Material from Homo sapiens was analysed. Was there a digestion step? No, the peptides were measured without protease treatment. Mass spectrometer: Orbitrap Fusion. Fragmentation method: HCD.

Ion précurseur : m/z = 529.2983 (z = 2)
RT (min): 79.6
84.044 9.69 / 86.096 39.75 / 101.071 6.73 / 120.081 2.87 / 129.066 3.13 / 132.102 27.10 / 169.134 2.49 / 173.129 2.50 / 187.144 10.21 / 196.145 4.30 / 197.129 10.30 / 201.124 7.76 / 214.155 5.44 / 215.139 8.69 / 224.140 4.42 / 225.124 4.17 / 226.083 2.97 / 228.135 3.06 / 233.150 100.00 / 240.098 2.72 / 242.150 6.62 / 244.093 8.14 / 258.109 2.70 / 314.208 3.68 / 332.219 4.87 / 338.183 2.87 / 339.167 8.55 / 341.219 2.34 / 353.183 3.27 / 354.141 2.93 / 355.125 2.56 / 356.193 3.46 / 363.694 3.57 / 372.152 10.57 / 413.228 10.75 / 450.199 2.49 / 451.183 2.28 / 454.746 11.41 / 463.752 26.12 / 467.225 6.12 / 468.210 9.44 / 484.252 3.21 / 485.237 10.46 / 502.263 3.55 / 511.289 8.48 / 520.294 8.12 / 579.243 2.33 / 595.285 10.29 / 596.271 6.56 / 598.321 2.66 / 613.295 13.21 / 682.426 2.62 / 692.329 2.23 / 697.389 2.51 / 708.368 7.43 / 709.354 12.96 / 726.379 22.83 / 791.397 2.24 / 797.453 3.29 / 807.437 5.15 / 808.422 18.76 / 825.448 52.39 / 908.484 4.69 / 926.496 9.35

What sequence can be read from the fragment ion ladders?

Precursor m/z = 529.2983, charge = 2+, neutral mass = 1056.582 Da.

y-ion ladder, read starting at the C-terminus, from H2O plus a proton (19.018):
y1 132.102: +113.084 = L/I
y2 233.150: +101.048 = T
y3 332.219: +99.069 = V
Mass difference, last y ion to MH+: 725.37 = unidentified residues

Start at 1.007 (a proton) and follow the b series from the N-terminus:
b2 242.150: +241.143 = maybe L/I + Q; order not shown
b3 356.193: +114.043 = N
b4 485.237: +129.044 = E
b5 613.295: +128.058 = Q
b6 726.379: +113.084 = L/I
b7 825.448: +99.069 = V
b8 926.496: +101.048 = T
Taking water and the last b ion from MH+ leaves 113.08 = L/I

That gives [241.143]NEQLVTL; these steps do not settle the rest. Leu and Ile weigh the same, so both are written L.

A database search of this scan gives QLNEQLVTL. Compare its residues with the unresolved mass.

241.143: QL, 241.143 by calculation
Calculated mass 1056.582 Da; observed 1056.582 Da.

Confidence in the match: confident, 99%
Fragment annotation:
mz,ion
132.10,y1
233.15,y2
332.22,y3
242.15,b2
356.19,b3
485.24,b4
613.30,b5
726.38,b6
825.45,b7
926.50,b8
215.14,y2-H2O
314.21,y3-H2O
224.14,b2-H2O
225.12,b2-NH3
338.18,b3-H2O
339.17,b3-NH3
467.23,b4-H2O
468.21,b4-NH3
595.29,b5-H2O
596.27,b5-NH3
708.37,b6-H2O
709.35,b6-NH3
807.44,b7-H2O
808.42,b7-NH3
908.48,b8-H2O
101.07,a1
214.16,a2
797.45,a7
520.29,prec-H2O++
173.13,internal VT-CO
201.12,internal VT
226.08,internal NE-H2O
228.14,internal LN
240.10,internal EQ-H2O
244.09,internal NE
258.11,internal EQ
341.22,internal QLV
354.14,internal NEQ-H2O
372.15,internal NEQ
84.04,E-H2O immonium
86.10,L/I immonium